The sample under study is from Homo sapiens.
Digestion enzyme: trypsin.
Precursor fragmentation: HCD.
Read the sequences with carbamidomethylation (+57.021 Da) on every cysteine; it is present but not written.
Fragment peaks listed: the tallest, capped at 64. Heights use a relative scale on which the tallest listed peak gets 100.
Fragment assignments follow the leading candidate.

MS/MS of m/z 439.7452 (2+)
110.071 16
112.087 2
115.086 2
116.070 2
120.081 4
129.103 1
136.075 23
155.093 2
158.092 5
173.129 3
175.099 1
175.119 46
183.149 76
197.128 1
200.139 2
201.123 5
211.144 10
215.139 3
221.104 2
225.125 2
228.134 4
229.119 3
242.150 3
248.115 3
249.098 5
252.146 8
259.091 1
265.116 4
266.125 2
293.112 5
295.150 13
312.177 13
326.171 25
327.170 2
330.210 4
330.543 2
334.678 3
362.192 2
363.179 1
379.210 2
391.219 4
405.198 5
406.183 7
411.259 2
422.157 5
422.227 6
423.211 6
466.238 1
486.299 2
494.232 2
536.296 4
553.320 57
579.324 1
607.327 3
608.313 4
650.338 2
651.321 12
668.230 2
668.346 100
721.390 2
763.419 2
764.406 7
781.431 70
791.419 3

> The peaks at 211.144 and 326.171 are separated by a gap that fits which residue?
The two peaks differ by 115.027; this matches aspartate (D), residue mass 115.027.

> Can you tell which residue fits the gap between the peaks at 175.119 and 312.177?
The difference is 137.058, which corresponds to histidine (H), residue mass 137.059.

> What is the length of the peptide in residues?
It has 7 residues.

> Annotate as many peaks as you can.
668.346 (y5), 183.149 (a2), 781.431 (y6), 553.320 (y4), 175.119 (y1), 326.171 (b3), 110.071 (H immonium), 312.177 (y2), 295.150 (y2-NH3), 651.321 (y5-NH3), 211.144 (b2), 764.406 (y6-NH3), 423.211 (y3-NH3), 422.227 (y3-H2O), 158.092 (y1-NH3), 201.123 (internal LD-CO), 391.219 (y6²⁺), 536.296 (y4-NH3), 229.119 (internal LD), 242.150 (internal LQ), 334.678 (y5²⁺), 266.125 (internal QH), 112.087 (R-NH3 immonium), 763.419 (y6-H2O), 650.338 (y5-H2O), 494.232 (internal DLQH), 379.210 (internal LQH)

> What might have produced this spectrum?
PLDLQHR
Probability: 98%
Other contenders: nothing close

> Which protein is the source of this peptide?
Chitobiosyldiphosphodolichol beta-mannosyltransferase (ALG1, Q9BT22), residues 226 to 232; it is shared, with other genes numbering 2.

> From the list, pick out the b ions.
b2 and b3.

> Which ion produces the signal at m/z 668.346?
At m/z 668.346: y5, corresponding to the last 5 residues (DLQHR), charge 1+.

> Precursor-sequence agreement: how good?
Referenced to the computed m/z of 439.7458, the error is -1.3 ppm.